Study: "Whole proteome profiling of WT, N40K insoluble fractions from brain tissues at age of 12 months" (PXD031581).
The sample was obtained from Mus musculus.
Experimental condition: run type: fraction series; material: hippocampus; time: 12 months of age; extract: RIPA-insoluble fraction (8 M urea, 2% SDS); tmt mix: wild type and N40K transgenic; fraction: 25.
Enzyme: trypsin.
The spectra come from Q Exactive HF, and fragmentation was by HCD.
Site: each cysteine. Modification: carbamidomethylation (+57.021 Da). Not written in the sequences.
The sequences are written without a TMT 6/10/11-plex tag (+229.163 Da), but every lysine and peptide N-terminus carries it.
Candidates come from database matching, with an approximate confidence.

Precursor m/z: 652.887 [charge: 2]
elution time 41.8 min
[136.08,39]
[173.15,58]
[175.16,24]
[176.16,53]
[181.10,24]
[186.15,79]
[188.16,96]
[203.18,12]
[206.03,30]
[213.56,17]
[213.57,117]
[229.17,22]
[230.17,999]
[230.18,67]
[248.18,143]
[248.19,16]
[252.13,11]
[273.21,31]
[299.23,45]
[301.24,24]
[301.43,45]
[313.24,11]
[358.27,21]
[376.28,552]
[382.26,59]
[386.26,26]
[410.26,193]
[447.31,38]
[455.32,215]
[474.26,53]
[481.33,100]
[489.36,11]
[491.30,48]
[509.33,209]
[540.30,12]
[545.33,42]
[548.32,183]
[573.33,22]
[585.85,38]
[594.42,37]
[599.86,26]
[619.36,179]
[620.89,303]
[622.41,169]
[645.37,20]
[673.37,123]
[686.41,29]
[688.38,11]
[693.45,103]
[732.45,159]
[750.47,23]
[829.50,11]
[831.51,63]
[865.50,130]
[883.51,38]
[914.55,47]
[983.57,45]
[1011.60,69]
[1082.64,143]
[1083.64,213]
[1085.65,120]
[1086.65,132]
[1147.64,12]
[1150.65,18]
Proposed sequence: PM(+15.99)VLAGDK (prob. 80%); alternatively P(+15.99)MVLAGDK (prob. 20%)
The doubt is over which residue is modified.
From protein: Voltage-dependent calcium channel subunit alpha-2/delta-1 (Cacna2d1, O08532) | Protein positions: 433-440 | Precursor neutral mass: 1303.759 Da
Marked peaks (first sequence): whole tag 230.17, y1 376.28, p-CH4SO^2+ 620.89, b3-CH4SO 509.33, b2-CH4SO 410.26, y3 548.32, y4 619.36, b4-CH4SO 622.41, y5 732.45, b7-CH4SO 865.50, b5-CH4SO 693.45, y6 831.51, b2 474.26, y2 491.30, y7-CH4SO 914.55, a1 299.23, a3 545.33, b4 686.41, b6-CH4SO 750.47, b3 573.33, y1-H2O 358.27